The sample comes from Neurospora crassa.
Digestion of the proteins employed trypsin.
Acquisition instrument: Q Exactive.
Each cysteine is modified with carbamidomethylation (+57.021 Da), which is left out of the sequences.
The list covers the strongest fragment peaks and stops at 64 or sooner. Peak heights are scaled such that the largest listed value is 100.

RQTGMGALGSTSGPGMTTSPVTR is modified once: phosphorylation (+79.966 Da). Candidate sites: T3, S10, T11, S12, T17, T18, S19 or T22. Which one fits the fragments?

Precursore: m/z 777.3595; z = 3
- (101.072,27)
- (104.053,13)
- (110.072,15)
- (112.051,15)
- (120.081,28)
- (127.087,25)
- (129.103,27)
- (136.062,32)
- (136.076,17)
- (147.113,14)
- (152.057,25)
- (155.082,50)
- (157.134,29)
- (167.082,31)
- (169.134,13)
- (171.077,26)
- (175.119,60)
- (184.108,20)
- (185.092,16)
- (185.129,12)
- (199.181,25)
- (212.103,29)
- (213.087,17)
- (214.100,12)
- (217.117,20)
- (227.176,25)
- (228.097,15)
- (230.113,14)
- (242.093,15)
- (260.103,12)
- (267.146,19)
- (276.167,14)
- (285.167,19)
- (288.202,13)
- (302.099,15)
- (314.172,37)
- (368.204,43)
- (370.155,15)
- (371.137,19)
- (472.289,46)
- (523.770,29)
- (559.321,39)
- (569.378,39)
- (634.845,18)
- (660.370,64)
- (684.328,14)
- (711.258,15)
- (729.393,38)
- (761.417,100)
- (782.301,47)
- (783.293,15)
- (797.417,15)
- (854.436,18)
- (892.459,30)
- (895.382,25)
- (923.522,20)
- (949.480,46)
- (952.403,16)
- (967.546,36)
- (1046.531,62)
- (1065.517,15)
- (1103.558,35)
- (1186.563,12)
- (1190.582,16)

Localization to T3 is in line with b(7) at 782.301, b(8) at 895.382 and b(9) at 952.403; localization to S10 is not. The observation of b(7) at 782.301, b(8) at 895.382 and b(9) at 952.403 is consistent with T3 and inconsistent with T11. The ions b(7) at 782.301, b(8) at 895.382 and y(12) at 1190.582 fit T3 and not S12. Site = T3; peptide = RQT[Phospho]GMGALGSTSGPGMTTSPVTR.

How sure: very high
Annotation:
immonium Q 101.07
immonium M 104.05
GP-CO internal 127.09
GP internal 155.08
AL-CO internal 157.13
SP-H2O internal 167.08
y(1) 175.12
SP internal 185.09
AL internal 185.13
GPG internal 212.10
y(2) 276.17
b(2) 285.17
b(3)-H3PO4 368.20
y(4) 472.29
y(10)²⁺ 523.77
y(5) 559.32
y(6) 660.37
b(7)-H3PO4 684.33
b(6) 711.26
y(7) 761.42
b(7) 782.30
b(8)-H3PO4 797.42
b(9)-H3PO4 854.44
y(8) 892.46
b(8) 895.38
y(9) 949.48
b(9) 952.40
y(10) 1046.53
y(11) 1103.56
b(13)-H3PO4 1186.56
y(12) 1190.58